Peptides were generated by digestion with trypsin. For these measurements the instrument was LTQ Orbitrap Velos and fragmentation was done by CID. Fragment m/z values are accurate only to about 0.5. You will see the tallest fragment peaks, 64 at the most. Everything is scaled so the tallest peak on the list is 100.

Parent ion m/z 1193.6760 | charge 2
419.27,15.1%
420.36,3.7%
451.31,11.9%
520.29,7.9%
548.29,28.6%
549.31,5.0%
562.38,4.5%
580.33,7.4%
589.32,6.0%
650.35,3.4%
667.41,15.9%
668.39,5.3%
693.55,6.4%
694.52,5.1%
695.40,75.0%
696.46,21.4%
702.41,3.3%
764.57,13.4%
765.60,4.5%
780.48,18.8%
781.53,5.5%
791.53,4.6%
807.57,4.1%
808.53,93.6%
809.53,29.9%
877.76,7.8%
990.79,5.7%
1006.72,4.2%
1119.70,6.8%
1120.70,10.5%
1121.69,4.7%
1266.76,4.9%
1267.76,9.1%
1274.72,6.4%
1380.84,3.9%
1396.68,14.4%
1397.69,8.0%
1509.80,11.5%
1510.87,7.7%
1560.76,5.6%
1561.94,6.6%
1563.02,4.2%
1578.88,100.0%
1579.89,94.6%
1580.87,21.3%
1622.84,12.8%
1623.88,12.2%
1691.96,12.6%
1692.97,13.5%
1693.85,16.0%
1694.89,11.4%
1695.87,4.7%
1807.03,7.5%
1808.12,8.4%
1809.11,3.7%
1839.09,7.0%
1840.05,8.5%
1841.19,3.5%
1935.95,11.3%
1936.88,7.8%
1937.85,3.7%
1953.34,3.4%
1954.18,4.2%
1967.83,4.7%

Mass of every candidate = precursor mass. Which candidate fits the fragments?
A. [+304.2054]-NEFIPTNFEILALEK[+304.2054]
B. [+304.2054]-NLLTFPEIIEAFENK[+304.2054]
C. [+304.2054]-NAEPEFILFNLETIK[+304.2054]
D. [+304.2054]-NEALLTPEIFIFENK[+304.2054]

Select A ([+304.2054]-NEFIPTNFEILALEK[+304.2054]).

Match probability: 99%
Fragment matches: 419.27 -> b1 | 420.36 -> b1 13C | 451.31 -> y1 | 520.29 -> a2 | 548.29 -> b2 | 549.31 -> b2 13C | 562.38 -> y2-H2O | 580.33 -> y2 | 667.41 -> a3 | 693.55 -> y3 | 695.40 -> b3 | 696.46 -> b3 13C | 764.57 -> y4 | 765.60 -> y4 13C | 780.48 -> a4 | 791.53 -> b4-NH3 | 808.53 -> b4 | 809.53 -> b4 13C | 877.76 -> y5 | 990.79 -> y6 | 1006.72 -> b6 | 1119.70 -> y7 | 1120.70 -> b7 | 1121.69 -> b7 13C | 1266.76 -> y8 | 1267.76 -> b8 | 1380.84 -> y9 | 1396.68 -> b9 | 1397.69 -> b9 13C | 1509.80 -> b10 | 1510.87 -> b10 13C | 1561.94 -> y11-NH3 | 1563.02 -> y11-NH3 13C | 1578.88 -> y11 | 1579.89 -> y11 13C | 1622.84 -> b11 | 1623.88 -> b11 13C | 1691.96 -> y12 | 1692.97 -> y12 13C | 1693.85 -> b12 | 1694.89 -> b12 13C | 1807.03 -> b13 | 1808.12 -> b13 13C | 1839.09 -> y13 | 1840.05 -> y13 13C | 1935.95 -> b14 | 1936.88 -> b14 13C